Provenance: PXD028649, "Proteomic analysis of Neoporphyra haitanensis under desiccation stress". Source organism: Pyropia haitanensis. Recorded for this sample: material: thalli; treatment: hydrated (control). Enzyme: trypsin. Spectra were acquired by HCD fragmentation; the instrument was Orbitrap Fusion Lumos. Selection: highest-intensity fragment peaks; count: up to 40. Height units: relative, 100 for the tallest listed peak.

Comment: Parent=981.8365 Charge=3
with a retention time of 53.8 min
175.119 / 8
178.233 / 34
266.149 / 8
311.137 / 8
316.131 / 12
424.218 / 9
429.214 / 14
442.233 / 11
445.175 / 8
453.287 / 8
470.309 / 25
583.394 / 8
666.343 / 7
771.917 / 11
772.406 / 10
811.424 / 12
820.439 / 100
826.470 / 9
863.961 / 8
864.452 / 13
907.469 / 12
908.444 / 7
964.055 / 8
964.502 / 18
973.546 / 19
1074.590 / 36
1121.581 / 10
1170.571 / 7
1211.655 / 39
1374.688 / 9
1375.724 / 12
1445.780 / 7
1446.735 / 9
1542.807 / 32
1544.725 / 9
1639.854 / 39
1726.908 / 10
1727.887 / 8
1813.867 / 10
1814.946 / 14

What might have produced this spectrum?
IGSTTLEWEISSPPAYHTFNEIPVVR - very strong, 99%

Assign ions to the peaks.
175.119 y1; 266.149 int PPA; 316.131 int EW; 429.214 int LEW; 442.233 b5-H2O; 445.175 int EWE; 453.287 y4-NH3; 470.309 y4; 583.394 y5; 771.917 y13^2; 811.424 y14-H2O^2; 820.439 y14^2; 826.470 y7; 863.961 y15^2; 907.469 y16^2; 973.546 y8; 1074.590 y9; 1121.581 y19^2; 1211.655 y10; 1445.780 y12; 1542.807 y13; 1639.854 y14; 1726.908 y15

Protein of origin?
Cytochrome c oxidase subunit 1 (cox1, I0B6Y8), residues 503 to 528.

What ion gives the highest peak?
The peak at m/z 820.439 is y14^2: the last 14 residues (PPAYHTFNEIPVVR), charge 2+.

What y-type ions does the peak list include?
y1, y4, y5, y7, y8, y9, y10, y12, y13, y14, y15, y16 and y19.